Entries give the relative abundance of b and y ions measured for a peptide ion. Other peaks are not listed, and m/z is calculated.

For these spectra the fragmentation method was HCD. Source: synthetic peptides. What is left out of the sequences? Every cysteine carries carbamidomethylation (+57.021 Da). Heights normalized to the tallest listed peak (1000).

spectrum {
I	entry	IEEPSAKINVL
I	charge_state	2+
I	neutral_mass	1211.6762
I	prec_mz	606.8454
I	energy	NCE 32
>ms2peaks
132.10:130 = y1
231.17:70 = y2
243.13:1000 = b2
372.18:190 = b3
421.26:260 = y8^2+
491.76:10 = b9^2+
541.30:10 = b10^2+
586.39:70 = y5
627.30:20 = b6
657.43:50 = y6
744.46:80 = y7
755.39:30 = b7
841.51:600 = y8
868.48:30 = b8
970.56:120 = y9
982.52:90 = b9
1081.59:40 = b10
1099.60:50 = y10
}

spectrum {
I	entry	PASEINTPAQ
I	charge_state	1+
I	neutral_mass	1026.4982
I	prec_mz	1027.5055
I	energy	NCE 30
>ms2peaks
169.10:130 = b2
315.17:870 = y3
385.17:1000 = b4
416.21:260 = y4
498.26:370 = b5
612.30:460 = b6
713.35:580 = b7
}

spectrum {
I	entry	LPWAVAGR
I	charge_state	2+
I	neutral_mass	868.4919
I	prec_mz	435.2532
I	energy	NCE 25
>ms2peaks
211.14:90 = b2
232.14:10 = y2
303.18:50 = y3
330.18:50 = y6^2+
378.71:1000 = y7^2+
397.22:30 = b3
402.25:110 = y4
468.26:20 = b4
473.28:270 = y5
659.36:380 = y6
756.42:90 = y7
}

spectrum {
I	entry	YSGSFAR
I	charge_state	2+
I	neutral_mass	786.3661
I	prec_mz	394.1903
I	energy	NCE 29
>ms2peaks
175.12:180 = y1
246.16:30 = y2
251.10:100 = b2
393.22:60 = y3
480.26:90 = y4
537.28:700 = y5
624.31:1000 = y6
}